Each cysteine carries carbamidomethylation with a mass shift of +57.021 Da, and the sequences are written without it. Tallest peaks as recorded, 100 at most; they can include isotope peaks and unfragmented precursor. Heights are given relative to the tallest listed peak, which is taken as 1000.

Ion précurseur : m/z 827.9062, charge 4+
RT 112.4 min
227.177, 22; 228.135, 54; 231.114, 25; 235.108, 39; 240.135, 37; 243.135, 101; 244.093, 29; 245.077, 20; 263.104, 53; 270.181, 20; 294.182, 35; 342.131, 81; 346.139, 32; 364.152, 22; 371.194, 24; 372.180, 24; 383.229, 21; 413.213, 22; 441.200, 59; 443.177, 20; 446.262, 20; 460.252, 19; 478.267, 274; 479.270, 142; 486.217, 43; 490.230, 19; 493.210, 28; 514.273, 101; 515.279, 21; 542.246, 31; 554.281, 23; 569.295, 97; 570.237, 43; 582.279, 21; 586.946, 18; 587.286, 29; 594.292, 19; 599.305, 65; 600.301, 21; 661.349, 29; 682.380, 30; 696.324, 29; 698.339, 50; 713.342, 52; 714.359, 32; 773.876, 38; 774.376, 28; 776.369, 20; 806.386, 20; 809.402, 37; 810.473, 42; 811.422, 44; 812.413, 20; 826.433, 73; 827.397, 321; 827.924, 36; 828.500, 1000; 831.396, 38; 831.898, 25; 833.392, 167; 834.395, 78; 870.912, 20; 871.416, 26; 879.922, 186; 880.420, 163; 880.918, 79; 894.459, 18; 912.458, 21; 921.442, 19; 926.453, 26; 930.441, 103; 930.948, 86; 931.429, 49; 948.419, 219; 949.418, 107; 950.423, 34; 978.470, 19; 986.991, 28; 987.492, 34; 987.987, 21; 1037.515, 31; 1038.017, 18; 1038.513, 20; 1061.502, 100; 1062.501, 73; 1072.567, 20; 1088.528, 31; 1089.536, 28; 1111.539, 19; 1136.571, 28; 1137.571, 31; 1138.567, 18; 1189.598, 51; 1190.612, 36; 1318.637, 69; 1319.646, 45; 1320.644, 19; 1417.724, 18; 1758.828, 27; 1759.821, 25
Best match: LEENINIFDFTLTPDEVEKIN(deam)GFDTHTR (0.99)
Calculated monoisotopic mass: 3307.5885 Da; Explained intensity: 52%; Backbone bonds with an ion: 20 of 27; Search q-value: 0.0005; Source protein: 3DE-3beta-reductase (101735876, A0A1B2G267); Protein positions: 287-314
Marked peaks:
int. NI 228.14
int. FD-CO 235.11
b2 243.14
int. EN 244.09
int. DE 245.08
int. FD 263.10
int. PDE 342.13
int. DFT-H2O 346.14
int. DFT 364.15
b3 372.18
int. PDEV 441.20
int. TPDE 443.18
b4 486.22
int. NIFD 490.23
y4 514.27
y4+i 515.28
b5-NH3 582.28
y15^3 586.95
y15^3+i 587.29
b5 599.31
b6-NH3 696.32
int. PDEVEK 698.34
b6 713.34
y13^2 773.88
y13^2+i 774.38
y6 776.37
b7-NH3 809.40
y14^2 831.40
y14^2+i 831.90
y7 833.39
y7+i 834.40
y15-H2O^2 870.91
y15-NH3^2 871.42
y15^2 879.92
y15^2+i 880.42
y15^2+2i 880.92
y16-H2O^2 921.44
y16^2 930.44
y16^2+i 930.95
y8 948.42
y8+i 949.42
y8+2i 950.42
y17-NH3^2 978.47
y17^2 986.99
y17^2+i 987.49
y17^2+2i 987.99
y18^2 1037.52
y18^2+i 1038.02
y18^2+2i 1038.51
y9 1061.50
y9+i 1062.50
b9 1088.53
b9+i 1089.54
y10 1189.60
y11 1318.64
y11+i 1319.65
y11+2i 1320.64
y12 1417.72
y15 1758.83
y15+i 1759.82

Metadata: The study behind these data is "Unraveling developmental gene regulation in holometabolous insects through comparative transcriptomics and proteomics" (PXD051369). Sample: Bombyx mori. Conditions of this sample: material: whole animal; time: egg, freshly laid (white); stage: egg. The digestion used trypsin. Fragmentation by HCD; spectra measured on Orbitrap Exploris 480.